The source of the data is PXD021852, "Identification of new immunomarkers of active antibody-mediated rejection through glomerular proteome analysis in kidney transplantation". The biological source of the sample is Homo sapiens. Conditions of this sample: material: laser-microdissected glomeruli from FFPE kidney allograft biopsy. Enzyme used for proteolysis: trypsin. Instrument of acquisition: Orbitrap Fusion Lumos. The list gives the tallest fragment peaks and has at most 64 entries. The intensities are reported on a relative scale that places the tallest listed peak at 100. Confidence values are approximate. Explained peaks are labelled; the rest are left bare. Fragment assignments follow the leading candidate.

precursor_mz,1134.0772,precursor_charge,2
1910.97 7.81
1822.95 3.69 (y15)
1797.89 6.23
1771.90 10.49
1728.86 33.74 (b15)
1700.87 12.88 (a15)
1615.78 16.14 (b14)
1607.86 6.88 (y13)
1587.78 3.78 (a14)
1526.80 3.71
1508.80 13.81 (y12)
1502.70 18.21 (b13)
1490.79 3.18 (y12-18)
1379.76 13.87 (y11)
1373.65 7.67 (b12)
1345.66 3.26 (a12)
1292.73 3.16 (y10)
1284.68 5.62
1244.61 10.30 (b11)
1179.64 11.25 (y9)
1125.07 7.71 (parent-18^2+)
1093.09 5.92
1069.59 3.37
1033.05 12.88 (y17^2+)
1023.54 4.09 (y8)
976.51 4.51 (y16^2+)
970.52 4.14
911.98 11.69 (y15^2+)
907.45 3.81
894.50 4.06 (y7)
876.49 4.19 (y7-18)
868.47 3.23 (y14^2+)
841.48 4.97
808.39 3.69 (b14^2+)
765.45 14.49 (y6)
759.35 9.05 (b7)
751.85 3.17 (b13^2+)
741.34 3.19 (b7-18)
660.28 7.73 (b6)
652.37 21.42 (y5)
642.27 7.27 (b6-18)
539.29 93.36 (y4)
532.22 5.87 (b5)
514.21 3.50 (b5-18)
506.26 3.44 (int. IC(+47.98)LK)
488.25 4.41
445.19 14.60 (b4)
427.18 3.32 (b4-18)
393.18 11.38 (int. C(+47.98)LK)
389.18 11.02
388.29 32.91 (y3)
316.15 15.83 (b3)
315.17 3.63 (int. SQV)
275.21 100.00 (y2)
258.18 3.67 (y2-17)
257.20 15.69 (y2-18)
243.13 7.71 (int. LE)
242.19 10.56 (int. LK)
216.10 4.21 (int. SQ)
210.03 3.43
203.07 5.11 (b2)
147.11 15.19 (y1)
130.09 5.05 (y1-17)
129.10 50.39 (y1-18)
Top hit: SDLESQVESLREELIC(+47.98)LKK
Estimated probability: 0.85
Chemical formula: C94H163N25O37S
Theoretical neutral mass: 2266.1362 Da
Precursor mass error: +1.6 ppm
Matched intensity: 90%
Cleavages seen: 17 of 18
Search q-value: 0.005
Protein: Keratin, type I cuticular Ha4 (KRT34, O76011)
Location: 174-192
Species: Homo sapiens